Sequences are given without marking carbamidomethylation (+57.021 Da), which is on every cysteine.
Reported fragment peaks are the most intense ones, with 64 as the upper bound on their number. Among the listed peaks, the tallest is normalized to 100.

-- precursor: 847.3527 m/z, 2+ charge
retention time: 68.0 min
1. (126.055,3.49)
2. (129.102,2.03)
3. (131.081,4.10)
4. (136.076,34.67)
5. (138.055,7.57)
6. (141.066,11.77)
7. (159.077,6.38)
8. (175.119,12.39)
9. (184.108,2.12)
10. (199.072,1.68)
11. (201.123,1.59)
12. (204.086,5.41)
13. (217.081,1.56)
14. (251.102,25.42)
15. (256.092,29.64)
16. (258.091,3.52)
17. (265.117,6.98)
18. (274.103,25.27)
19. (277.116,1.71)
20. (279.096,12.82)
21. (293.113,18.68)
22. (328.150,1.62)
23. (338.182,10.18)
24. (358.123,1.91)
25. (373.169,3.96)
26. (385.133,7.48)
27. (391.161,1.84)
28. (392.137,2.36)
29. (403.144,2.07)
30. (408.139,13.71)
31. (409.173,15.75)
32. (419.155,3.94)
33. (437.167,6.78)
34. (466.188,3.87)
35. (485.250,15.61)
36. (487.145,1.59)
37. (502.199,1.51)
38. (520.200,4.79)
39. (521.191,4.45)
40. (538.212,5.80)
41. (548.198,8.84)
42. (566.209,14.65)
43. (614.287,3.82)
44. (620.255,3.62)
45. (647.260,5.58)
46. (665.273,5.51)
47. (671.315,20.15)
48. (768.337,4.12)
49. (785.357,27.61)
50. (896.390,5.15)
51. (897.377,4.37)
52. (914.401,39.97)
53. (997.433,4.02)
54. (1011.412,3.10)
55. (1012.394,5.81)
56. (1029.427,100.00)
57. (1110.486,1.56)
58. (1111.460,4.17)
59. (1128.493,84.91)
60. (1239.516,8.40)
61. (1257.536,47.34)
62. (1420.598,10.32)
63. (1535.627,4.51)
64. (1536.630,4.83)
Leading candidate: GTDYEVDENGEFYR
Probability correct: 99%
Elemental formula: C73H100N18O29
Calculated mass: 1692.6904 Da
Mass error: +0.3 ppm
Share of listed intensity explained: 91%
Cleavages seen: 12 of 13
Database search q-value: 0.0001
Explained peaks:
1029.43 y8
1128.49 y9
1257.54 y10
914.40 y7
136.08 imm Y
256.09 b3-18
785.36 y6
251.10 internal DY-28
274.10 b3
671.32 y5
293.11 internal YE
409.17 a4
485.25 y3
566.21 b5
408.14 internal DYE
279.10 internal DY
175.12 y1
141.07 b2-18
1420.60 y11
338.18 y2
548.20 b5-18
1239.52 y10-18
265.12 internal YE-28
437.17 b4
159.08 b2
1012.39 y8-17
538.21 a5
647.26 b6-18
665.27 b6
896.39 y7-18
1536.63 y12 13C
1535.63 y12
897.38 y7-17
1111.46 y9-17
768.34 y6-17
131.08 a2
419.16 b4-18
614.29 y4
1011.41 y8-18
277.12 internal EF
199.07 internal TD-18
217.08 internal TD
1110.49 y9-18

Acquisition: Peptides were generated by digestion with trypsin.